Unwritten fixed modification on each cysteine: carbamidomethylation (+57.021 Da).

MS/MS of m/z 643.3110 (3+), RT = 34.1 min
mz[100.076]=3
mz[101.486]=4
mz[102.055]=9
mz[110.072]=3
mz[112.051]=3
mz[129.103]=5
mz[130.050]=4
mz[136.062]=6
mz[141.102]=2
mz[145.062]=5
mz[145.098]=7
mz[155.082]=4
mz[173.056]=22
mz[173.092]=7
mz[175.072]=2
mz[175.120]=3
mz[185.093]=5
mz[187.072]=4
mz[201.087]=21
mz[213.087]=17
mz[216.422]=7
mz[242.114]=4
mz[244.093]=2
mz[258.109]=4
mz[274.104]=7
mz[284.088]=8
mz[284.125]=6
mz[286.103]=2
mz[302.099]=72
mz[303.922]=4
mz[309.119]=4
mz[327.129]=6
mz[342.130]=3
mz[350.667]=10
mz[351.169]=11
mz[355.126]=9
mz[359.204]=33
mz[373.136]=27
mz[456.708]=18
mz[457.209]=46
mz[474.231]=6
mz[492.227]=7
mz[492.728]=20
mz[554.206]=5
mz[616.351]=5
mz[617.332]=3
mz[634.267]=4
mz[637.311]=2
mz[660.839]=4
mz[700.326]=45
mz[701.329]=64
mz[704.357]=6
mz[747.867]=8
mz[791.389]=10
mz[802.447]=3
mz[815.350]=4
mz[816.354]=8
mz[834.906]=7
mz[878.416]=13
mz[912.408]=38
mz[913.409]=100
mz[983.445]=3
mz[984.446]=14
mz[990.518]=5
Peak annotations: [(616.35, "y6"), (802.45, "y8 +SV"), (990.52, "y10 +GM"), (617.33, "y13^2+ +SGV"), (660.84, "y14^2+ +S"), (704.36, "y15^2+ +S"), (747.87, "y16^2+ +S"), (791.39, "y17^2+ +S"), (834.91, "y18^2+ +S"), (878.42, "y19^2+ +S"), (173.09, "b2 +AT"), (129.10, "y1-H2O"), (155.08, "b2-H2O"), (242.11, "b3-H2O"), (145.10, "a2"), (637.31, "precursor-H2O^3+")]
Suggested sequence: ATSSSSSSSGVGMSVGQGR[Methyl]GK (prob. 0.35)
Neutral mass: 1926.911 Da

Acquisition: Species: Mus musculus. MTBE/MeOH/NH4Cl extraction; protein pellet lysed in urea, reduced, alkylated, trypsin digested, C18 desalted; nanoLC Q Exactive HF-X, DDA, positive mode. Recorded for this sample: genotype: wild type; health: healthy. Protein digestion was performed with trypsin. The measurements used Q Exactive HF-X as the mass spectrometer and HCD for fragmentation.